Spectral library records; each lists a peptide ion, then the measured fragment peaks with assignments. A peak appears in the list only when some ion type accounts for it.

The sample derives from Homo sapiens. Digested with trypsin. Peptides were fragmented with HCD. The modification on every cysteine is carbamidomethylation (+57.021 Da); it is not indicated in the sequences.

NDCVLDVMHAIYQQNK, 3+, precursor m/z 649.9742
864.455 -- 999 = y7
129.102 -- 842 = y1-H2O
230.077 -- 705 = b2
147.113 -- 627 = y1
232.112 -- 607 = internal CV-CO
730.372 -- 593 = y12²⁺
501.262 -- 581 = y8²⁺
1001.518 -- 566 = y8
390.107 -- 530 = b3
202.082 -- 511 = a2
680.337 -- 505 = y5
261.156 -- 485 = y2
136.076 -- 474 = imm(Y)
110.071 -- 431 = imm(H)
1132.557 -- 424 = y9
673.830 -- 416 = y11²⁺
328.187 -- 410 = internal VLD
133.043 -- 401 = imm(C(cam))
793.421 -- 399 = y6
780.405 -- 355 = y13²⁺ 13C
372.188 -- 295 = y3-NH3
260.106 -- 261 = internal CV
373.081 -- 261 = b3-NH3
229.119 -- 229 = internal LD
201.124 -- 223 = internal LD-CO
209.104 -- 220 = internal HA
779.906 -- 220 = y13²⁺
517.275 -- 213 = y4
500.247 -- 204 = y4-NH3
389.216 -- 199 = y3
212.067 -- 183 = b2-H2O
292.130 -- 174 = internal YQ
Match confidence: 99%

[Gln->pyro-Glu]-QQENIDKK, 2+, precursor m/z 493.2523
240.098 -- 999 = b2
129.102 -- 941 = y1-H2O
275.208 -- 818 = y2
147.113 -- 512 = y1
390.234 -- 432 = y3
617.360 -- 387 = y5
212.103 -- 344 = a2
503.318 -- 319 = y4
746.405 -- 313 = y6
130.086 -- 287 = y1-NH3
244.092 -- 204 = internal EN
244.129 -- 204 = internal DK
369.140 -- 187 = b3
600.333 -- 168 = y5-NH3
352.114 -- 166 = b3-NH3
483.183 -- 151 = b4
728.392 -- 138 = y6-H2O
729.381 -- 129 = y6-NH3
364.700 -- 127 = y6-H2O²⁺
257.197 -- 122 = y2-H2O
372.223 -- 121 = y3-H2O
343.162 -- 102 = internal NID
226.083 -- 101 = internal EN-H2O
466.157 -- 98 = b4-NH3
596.268 -- 79 = b5
484.739 -- 77 = precursor-NH3²⁺
Match confidence: 99%

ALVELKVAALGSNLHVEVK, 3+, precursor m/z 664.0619
129.103 -- 999 = y1-H2O
157.134 -- 875 = a2
185.129 -- 766 = b2
147.113 -- 570 = y1
130.087 -- 462 = y1-NH3
246.181 -- 292 = y2
110.072 -- 290 = imm(H)
284.197 -- 253 = b3
982.535 -- 227 = y9
611.356 -- 213 = y5
413.241 -- 208 = b4
242.151 -- 93 = internal VAA
228.170 -- 77 = y2-H2O
375.226 -- 76 = y3
357.214 -- 66 = y3-H2O
753.485 -- 66 = b7
370.246 -- 60 = internal KVAA
385.245 -- 60 = a4
895.563 -- 53 = b9
342.202 -- 49 = internal LVE
474.296 -- 49 = y4
371.228 -- 44 = internal ELK
Match confidence: 99%